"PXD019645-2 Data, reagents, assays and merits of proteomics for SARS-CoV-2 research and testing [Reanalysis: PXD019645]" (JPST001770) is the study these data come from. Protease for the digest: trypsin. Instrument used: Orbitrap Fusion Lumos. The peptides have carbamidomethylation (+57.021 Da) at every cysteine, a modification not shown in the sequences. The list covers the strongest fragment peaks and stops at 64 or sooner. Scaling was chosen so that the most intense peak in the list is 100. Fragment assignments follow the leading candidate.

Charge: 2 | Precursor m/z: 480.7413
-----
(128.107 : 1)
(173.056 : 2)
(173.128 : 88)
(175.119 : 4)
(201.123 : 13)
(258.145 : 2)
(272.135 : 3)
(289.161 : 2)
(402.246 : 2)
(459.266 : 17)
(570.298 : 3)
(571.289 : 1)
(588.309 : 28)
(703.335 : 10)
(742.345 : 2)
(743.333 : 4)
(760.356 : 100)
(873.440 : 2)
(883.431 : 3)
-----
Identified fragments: 175.119 = y1+ +R | 289.161 = y2+ +N | 402.246 = y3+ +L | 459.266 = y4+ +G | 588.309 = y5+ +E | 703.335 = y6+ +D | 760.356 = y7+ +G | 873.440 = y8+ +L | 201.123 = b2+ +SL | 258.145 = b3+ +G | 272.135 = y2-NH3+ | 570.298 = y5-H2O+ | 742.345 = y7-H2O+ | 743.333 = y7-NH3+ | 173.128 = a2+ | 173.056 = int. GD
Best hit: SLGDEGLNR
Probability: 99%
Error: +0.9 ppm; Bonds covered: 8 of 8; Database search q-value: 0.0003